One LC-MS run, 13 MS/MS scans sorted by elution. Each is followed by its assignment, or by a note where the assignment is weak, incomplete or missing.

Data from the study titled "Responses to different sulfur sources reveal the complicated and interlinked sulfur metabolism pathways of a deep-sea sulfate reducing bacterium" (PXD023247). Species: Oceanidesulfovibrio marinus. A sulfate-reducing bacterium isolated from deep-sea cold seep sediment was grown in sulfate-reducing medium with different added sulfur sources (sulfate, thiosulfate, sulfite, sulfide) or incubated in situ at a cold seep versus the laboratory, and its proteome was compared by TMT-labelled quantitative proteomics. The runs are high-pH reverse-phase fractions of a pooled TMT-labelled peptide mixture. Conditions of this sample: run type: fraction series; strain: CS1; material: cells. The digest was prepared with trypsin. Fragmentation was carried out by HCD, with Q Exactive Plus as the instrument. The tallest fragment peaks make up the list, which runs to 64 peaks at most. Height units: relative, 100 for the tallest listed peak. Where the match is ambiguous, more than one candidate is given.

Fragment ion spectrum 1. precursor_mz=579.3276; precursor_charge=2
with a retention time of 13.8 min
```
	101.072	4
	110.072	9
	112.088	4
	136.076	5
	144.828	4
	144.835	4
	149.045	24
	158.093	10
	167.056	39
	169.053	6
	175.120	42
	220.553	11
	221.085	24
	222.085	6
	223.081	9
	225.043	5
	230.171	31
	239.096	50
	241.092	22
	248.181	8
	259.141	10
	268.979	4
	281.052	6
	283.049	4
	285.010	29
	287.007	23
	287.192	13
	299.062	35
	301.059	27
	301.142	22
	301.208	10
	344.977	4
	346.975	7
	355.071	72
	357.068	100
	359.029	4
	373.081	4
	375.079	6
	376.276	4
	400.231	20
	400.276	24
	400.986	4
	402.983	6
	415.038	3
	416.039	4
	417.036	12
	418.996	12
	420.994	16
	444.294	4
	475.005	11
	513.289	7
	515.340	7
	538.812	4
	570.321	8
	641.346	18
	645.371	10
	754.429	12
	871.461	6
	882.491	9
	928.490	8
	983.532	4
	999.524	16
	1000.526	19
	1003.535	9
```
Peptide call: [+229.1629]-GPEGAIQTR, probability 0.99
What each peak is:
- 175.120: y(1) +R
- 645.371: y(6)
- 871.461: y(8) +PE
- 287.192: b(1) +[+229.1629]-G
- 513.289: b(3) +PE
- 641.346: b(5) +GA
- 754.429: b(6) +I
- 882.491: b(7) +Q
- 983.532: b(8) +T
- 158.093: y(1)-NH3
- 259.141: y(2)-NH3
- 570.321: precursor-H2O²⁺
- 101.072: imm(Q)
- 112.088: imm(R-NH3)
- 230.171: intact tag

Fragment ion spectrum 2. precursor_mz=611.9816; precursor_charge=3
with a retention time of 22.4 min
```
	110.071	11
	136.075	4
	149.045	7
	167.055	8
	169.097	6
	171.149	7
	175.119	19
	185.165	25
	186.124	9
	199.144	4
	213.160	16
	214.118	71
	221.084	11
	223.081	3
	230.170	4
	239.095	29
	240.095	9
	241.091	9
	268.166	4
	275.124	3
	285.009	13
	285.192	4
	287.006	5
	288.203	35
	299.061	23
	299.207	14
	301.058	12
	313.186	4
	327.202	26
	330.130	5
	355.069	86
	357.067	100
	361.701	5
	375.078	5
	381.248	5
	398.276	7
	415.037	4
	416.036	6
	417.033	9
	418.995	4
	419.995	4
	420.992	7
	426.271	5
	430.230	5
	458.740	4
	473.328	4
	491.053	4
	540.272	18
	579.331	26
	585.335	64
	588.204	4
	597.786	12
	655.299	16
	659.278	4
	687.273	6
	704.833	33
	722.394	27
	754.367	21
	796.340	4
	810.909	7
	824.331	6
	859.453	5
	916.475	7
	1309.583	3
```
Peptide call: GGVLVVDDYGHHPAEIR, probability 0.99
What each peak is:
- 175.119: y(1) +R
- 288.203: y(2) +I
- 585.335: y(5) +PAE
- 722.394: y(6) +H
- 361.701: y(6)²⁺
- 859.453: y(7) +H
- 430.230: y(7)²⁺
- 916.475: y(8) +G
- 458.740: y(8)²⁺
- 540.272: y(9)²⁺ +Y
- 597.786: y(10)²⁺ +D
- 1309.583: y(11) +D
- 655.299: y(11)²⁺
- 704.833: y(12)²⁺ +V
- 754.367: y(13)²⁺ +V
- 810.909: y(14)²⁺ +L
- 214.118: b(3) +GGV
- 327.202: b(4) +L
- 426.271: b(5) +V
- 186.124: a(3)
- 299.207: a(4)
- 398.276: a(5)
- 169.097: internal-PA
- 171.149: internal-VV-CO
- 185.165: internal-VL-CO
- 199.144: internal-VV
- 213.160: internal-VL
- 275.124: internal-HH
- 330.130: internal-VDD
- 110.071: imm(H)
- 136.075: imm(Y)

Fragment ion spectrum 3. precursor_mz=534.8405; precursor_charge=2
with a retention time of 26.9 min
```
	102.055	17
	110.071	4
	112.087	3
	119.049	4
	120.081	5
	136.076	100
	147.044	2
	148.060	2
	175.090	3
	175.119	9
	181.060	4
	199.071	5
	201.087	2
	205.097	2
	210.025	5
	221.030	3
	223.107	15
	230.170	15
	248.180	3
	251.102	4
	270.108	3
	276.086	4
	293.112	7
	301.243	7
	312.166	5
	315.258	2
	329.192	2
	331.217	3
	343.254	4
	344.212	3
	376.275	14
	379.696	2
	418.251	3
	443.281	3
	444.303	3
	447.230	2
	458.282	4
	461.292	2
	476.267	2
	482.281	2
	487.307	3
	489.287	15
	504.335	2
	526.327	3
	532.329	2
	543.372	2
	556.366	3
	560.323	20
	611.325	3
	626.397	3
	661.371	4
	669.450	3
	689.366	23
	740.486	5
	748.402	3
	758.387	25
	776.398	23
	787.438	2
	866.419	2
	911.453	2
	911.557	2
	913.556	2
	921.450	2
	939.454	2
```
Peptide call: [+229.1629]-NVILAPGR, probability 0.65
What each peak is:
- 175.119: y(1) +R
- 329.192: y(3) +PG
- 626.397: y(6) +ILA
- 344.212: b(1) +[+229.1629]-N
- 443.281: b(2) +V
- 556.366: b(3) +I
- 669.450: b(4) +L
- 740.486: b(5) +A
- 312.166: y(3)-NH3
- 526.327: precursor-NH3²⁺
- 112.087: imm(R-NH3)
- 230.170: intact tag

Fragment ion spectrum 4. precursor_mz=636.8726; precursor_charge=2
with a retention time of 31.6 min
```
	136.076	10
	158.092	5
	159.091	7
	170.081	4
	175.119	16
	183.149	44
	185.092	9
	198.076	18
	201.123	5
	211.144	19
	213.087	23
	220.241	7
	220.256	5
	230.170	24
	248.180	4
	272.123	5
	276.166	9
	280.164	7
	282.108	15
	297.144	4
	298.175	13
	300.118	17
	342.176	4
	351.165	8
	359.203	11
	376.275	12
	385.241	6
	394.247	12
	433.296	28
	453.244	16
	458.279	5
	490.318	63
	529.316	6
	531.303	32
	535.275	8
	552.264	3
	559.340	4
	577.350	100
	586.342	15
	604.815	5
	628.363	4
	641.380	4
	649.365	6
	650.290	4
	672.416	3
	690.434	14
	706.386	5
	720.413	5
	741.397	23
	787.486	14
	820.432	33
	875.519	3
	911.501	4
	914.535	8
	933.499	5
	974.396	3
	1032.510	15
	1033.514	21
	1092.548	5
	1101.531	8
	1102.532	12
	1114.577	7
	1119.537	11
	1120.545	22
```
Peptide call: [+229.1629]-ELVTLEPSR, probability 0.30
What each peak is:
- 175.119: y(1) +R
- 359.203: y(3) +PS
- 672.416: b(4)
- 914.535: b(6) +LE
- 158.092: y(1)-NH3
- 342.176: y(3)-NH3
- 628.363: precursor-NH3²⁺
- 230.170: intact tag

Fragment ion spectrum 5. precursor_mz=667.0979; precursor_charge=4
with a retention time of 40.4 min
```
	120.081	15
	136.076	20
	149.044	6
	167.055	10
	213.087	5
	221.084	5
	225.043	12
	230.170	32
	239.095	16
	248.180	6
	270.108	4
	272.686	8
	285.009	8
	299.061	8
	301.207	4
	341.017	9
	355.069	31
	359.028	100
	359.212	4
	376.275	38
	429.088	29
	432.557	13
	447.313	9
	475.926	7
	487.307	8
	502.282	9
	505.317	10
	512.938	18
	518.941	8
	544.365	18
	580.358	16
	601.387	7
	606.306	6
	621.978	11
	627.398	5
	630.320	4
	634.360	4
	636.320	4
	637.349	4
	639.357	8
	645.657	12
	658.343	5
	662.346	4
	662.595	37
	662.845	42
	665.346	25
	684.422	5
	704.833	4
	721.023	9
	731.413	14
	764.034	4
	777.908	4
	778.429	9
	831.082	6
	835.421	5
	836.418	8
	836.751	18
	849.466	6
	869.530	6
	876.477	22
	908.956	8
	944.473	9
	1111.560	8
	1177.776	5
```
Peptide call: [+229.1629]-AGGSYIAFDEIDK[+229.1629]APEEK[+229.1629] and a calcium ion in place of two protons (+37.947 Da), position not fixed by the fragments, probability 0.90
What each peak is:
- 376.275: y(1) +K[+229.1629]
- 505.317: y(2) +E
- 634.360: y(3) +E
- 731.413: y(4) +P
- 580.358: y(6)²⁺ +K[+229.1629]A
- 475.926: y(8)³⁺ +ID[+37.9469]
- 777.908: y(9)²⁺ +E
- 518.941: y(9)³⁺
- 835.421: y(10)²⁺ +D
- 908.956: y(11)²⁺ +F
- 606.306: y(11)³⁺
- 944.473: y(12)²⁺ +A
- 301.207: b(1) +[+229.1629]-A
- 502.282: b(4) +GGS
- 665.346: b(5) +Y
- 778.429: b(6) +I
- 849.466: b(7) +A
- 1111.560: b(9) +FD
- 487.307: y(2)-H2O
- 637.349: a(5)
- 662.595: precursor-H2O⁴⁺
- 662.845: precursor-NH3⁴⁺
- 120.081: imm(F)
- 136.076: imm(Y)
- 230.170: intact tag

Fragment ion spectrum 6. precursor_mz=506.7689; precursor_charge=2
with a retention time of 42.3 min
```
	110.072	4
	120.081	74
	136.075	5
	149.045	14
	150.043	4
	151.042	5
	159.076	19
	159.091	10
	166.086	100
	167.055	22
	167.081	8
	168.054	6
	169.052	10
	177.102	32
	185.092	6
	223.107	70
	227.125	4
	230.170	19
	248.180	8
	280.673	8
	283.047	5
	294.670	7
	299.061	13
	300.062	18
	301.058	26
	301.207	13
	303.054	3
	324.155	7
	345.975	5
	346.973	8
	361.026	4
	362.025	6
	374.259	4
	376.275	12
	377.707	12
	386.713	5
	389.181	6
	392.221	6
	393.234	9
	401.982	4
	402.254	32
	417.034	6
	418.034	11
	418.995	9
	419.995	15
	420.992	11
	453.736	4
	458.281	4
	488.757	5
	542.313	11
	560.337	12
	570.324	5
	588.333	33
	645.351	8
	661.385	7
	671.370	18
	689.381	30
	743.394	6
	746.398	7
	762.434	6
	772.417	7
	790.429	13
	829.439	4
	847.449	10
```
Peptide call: [+229.1629]-ATWTTGF, probability 0.99
What each peak is:
- 166.086: y(1) +F
- 223.107: y(2) +G
- 324.155: y(3) +T
- 301.207: b(1) +[+229.1629]-A
- 402.254: b(2) +T
- 588.333: b(3) +W
- 689.381: b(4) +T
- 790.429: b(5) +T
- 847.449: b(6) +G
- 570.324: b(3)-H2O
- 671.370: b(4)-H2O
- 772.417: b(5)-H2O
- 829.439: b(6)-H2O
- 374.259: a(2)
- 560.337: a(3)
- 661.385: a(4)
- 762.434: a(5)
- 159.076: internal-TG
- 389.181: internal-TWT
- 120.081: imm(F)
- 159.091: imm(W)
- 230.170: intact tag

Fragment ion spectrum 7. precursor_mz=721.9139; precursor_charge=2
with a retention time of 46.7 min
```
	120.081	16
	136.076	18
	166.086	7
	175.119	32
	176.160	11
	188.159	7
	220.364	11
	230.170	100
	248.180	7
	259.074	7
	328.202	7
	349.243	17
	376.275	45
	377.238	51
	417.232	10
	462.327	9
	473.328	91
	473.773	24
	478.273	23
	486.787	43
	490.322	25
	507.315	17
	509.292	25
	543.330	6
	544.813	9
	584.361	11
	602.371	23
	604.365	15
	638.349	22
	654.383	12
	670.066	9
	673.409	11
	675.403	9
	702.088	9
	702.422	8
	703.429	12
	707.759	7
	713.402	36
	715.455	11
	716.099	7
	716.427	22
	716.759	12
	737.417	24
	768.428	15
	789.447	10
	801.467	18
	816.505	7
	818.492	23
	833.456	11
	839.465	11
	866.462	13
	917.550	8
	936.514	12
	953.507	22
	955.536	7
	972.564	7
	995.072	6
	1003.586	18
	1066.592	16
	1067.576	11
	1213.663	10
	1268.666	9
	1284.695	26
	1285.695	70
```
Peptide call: [+229.1629]-FINANFMK[+229.1629], probability 0.99
What each peak is:
- 376.275: y(1) +K[+229.1629]
- 507.315: y(2) +M
- 654.383: y(3) +F
- 768.428: y(4) +N
- 839.465: y(5) +A
- 953.507: y(6) +N
- 1066.592: y(7) +I
- 377.238: b(1) +[+229.1629]-F
- 490.322: b(2) +I
- 604.365: b(3) +N
- 675.403: b(4) +A
- 789.447: b(5) +N
- 936.514: b(6) +F
- 349.243: a(1)
- 462.327: a(2)
- 713.402: precursor-NH3²⁺
- 120.081: imm(F)
- 230.170: intact tag

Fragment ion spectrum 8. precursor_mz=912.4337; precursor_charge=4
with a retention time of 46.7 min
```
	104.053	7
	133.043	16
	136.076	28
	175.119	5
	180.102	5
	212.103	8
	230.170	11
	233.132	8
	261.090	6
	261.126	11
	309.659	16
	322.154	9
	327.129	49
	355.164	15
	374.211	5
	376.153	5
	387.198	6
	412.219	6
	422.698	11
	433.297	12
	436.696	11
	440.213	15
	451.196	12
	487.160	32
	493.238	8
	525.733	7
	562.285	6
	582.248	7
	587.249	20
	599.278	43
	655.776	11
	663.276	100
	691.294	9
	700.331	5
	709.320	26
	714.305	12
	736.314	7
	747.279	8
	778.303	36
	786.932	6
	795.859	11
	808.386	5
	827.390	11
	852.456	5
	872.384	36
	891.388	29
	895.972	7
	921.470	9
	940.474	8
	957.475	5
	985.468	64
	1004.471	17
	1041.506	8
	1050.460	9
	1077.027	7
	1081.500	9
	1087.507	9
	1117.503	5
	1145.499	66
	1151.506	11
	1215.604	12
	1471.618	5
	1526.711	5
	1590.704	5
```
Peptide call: [+229.1629]-C[+57.0215]ISDEDTMEAIAC[+57.0215]MSMK[+229.1629]PSPEEGADGK[+229.1629], probability 0.90
What each peak is:
- 433.297: y(2) +GK[+229.1629]
- 1215.604: y(10)
- 786.932: y(11)²⁺ +K[+229.1629]
- 852.456: y(12)²⁺ +M
- 895.972: y(13)²⁺ +S
- 1041.506: y(15)²⁺ +C[+57.0215]M
- 1077.027: y(16)²⁺ +A
- 1050.460: b(7)
- 104.053: imm(M)
- 133.043: imm(C(cam))
- 230.170: intact tag

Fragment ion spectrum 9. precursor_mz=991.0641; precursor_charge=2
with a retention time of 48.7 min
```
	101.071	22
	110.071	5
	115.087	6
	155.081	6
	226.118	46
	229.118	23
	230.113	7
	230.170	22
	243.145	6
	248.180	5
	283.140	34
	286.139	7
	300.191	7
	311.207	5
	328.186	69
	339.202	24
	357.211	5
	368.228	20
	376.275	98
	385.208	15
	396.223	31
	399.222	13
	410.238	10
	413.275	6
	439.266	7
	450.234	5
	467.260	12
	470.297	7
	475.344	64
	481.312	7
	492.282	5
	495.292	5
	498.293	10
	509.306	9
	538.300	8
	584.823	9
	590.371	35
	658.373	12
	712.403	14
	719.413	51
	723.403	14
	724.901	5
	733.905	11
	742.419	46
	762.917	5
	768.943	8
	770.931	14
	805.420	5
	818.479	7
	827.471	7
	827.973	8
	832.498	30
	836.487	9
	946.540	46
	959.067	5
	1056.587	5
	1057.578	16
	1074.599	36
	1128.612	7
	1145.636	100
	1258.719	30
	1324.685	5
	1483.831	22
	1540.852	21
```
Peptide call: LDVLGPQIAQNLEDVK[+229.1629], probability 0.99
What each peak is:
- 376.275: y(1) +K[+229.1629]
- 475.344: y(2) +V
- 590.371: y(3) +D
- 719.413: y(4) +E
- 832.498: y(5) +L
- 946.540: y(6) +N
- 1074.599: y(7) +Q
- 1145.636: y(8) +A
- 1258.719: y(9) +I
- 1483.831: y(11) +PQ
- 742.419: y(11)²⁺
- 1540.852: y(12) +G
- 770.931: y(12)²⁺
- 827.471: y(13)²⁺ +L
- 229.118: b(2) +LD
- 328.186: b(3) +V
- 498.293: b(5) +LG
- 723.403: b(7) +PQ
- 836.487: b(8) +I
- 1056.587: y(7)-H2O
- 1057.578: y(7)-NH3
- 1128.612: y(8)-NH3
- 733.905: y(11)-NH3²⁺
- 818.479: b(8)-H2O
- 300.191: a(3)
- 470.297: a(5)
- 155.081: internal-GP
- 226.118: internal-PQ
- 283.140: internal-GPQ
- 339.202: internal-PQI
- 385.208: internal-DVLG
- 396.223: internal-LGPQ
- 410.238: internal-PQIA
- 538.300: internal-PQIAQ
- 101.071: imm(Q)
- 230.170: intact tag
- 827.973: y(13)²⁺+i

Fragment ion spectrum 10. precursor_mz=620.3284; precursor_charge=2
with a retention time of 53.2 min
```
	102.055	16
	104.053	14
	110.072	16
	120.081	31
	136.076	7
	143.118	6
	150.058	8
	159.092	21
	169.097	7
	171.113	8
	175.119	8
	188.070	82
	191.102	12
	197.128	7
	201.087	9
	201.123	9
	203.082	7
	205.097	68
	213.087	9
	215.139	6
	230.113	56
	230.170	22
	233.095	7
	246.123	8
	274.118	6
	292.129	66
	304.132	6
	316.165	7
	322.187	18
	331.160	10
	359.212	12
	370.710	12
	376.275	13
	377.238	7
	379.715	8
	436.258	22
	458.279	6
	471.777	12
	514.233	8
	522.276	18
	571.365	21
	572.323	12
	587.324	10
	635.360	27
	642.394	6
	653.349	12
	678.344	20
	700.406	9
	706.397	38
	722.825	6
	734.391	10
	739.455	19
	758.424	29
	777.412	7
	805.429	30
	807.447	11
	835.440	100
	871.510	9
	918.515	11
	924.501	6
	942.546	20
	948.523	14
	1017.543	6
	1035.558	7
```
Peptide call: [+229.1629]-EYLAEISW, probability 0.99
What each peak is:
- 205.097: y(1) +W
- 292.129: y(2) +S
- 359.212: b(1) +[+229.1629]-E
- 522.276: b(2) +Y
- 635.360: b(3) +L
- 706.397: b(4) +A
- 835.440: b(5) +E
- 948.523: b(6) +I
- 1035.558: b(7) +S
- 274.118: y(2)-H2O
- 1017.543: b(7)-H2O
- 807.447: a(5)
- 102.055: imm(E)
- 136.076: imm(Y)
- 159.092: imm(W)
- 230.170: intact tag

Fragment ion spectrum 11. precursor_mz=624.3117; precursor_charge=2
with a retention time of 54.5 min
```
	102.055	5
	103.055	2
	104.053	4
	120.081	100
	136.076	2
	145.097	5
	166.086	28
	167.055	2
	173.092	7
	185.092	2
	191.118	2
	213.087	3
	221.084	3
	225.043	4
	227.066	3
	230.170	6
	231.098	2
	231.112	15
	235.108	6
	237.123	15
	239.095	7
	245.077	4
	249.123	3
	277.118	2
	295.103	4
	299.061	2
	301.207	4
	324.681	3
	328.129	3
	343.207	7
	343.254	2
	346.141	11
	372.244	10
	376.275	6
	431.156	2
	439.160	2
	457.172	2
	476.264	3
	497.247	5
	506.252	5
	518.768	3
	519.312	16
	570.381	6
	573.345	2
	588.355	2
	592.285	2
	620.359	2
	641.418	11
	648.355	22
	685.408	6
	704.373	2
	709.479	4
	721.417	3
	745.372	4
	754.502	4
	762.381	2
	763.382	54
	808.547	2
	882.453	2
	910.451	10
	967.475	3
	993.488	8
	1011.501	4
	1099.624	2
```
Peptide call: [+229.1629]-AAFEDFTAF, probability 0.99
What each peak is:
- 166.086: y(1) +F
- 237.123: y(2) +A
- 301.207: b(1) +[+229.1629]-A
- 372.244: b(2) +A
- 519.312: b(3) +F
- 648.355: b(4) +E
- 763.382: b(5) +D
- 910.451: b(6) +F
- 1011.501: b(7) +T
- 745.372: b(5)-H2O
- 993.488: b(7)-H2O
- 620.359: a(4)
- 882.453: a(6)
- 145.097: internal-TA-CO
- 173.092: internal-TA
- 227.066: internal-ED-H2O
- 231.112: internal-FT-H2O
- 245.077: internal-ED
- 249.123: internal-FT
- 277.118: internal-FE
- 102.055: imm(E)
- 120.081: imm(F)
- 230.170: intact tag

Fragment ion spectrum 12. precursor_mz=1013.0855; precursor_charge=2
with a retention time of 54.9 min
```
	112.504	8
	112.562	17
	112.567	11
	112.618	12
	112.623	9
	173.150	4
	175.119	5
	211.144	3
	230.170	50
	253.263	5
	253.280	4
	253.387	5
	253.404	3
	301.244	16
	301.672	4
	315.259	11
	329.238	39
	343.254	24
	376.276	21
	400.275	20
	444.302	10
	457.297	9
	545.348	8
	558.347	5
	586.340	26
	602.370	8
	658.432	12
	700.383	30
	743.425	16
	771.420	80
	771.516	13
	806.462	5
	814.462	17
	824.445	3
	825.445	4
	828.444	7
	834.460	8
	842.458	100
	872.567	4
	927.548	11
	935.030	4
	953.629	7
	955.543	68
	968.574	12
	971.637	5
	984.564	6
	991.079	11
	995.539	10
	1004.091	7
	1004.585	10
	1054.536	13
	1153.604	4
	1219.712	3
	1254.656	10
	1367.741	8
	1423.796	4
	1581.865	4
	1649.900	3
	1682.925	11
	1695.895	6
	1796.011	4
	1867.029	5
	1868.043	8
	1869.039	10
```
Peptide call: unassigned

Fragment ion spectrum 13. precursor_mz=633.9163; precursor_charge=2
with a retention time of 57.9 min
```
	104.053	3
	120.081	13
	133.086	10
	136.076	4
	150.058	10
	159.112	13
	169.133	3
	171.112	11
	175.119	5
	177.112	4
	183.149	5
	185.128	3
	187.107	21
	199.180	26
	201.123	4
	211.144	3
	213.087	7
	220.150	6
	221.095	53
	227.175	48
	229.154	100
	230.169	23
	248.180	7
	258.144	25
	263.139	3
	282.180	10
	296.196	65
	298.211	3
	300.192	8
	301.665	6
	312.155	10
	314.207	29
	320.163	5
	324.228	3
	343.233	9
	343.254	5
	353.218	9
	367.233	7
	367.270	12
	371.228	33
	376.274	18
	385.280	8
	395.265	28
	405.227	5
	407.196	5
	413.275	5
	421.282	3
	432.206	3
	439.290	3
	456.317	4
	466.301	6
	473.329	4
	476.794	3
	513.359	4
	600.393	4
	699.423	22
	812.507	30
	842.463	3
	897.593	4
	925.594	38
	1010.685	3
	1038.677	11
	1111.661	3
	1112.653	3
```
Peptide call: [+229.1629]-IGIGEILIPL, probability 0.99
What each peak is:
- 229.154: y(2) +PL
- 343.254: b(1) +[+229.1629]-I
- 513.359: b(3) +GI
- 699.423: b(5) +GE
- 812.507: b(6) +I
- 925.594: b(7) +L
- 1038.677: b(8) +I
- 211.144: y(2)-H2O
- 324.228: y(3)-H2O
- 897.593: a(7)
- 1010.685: a(8)
- 230.169: intact tag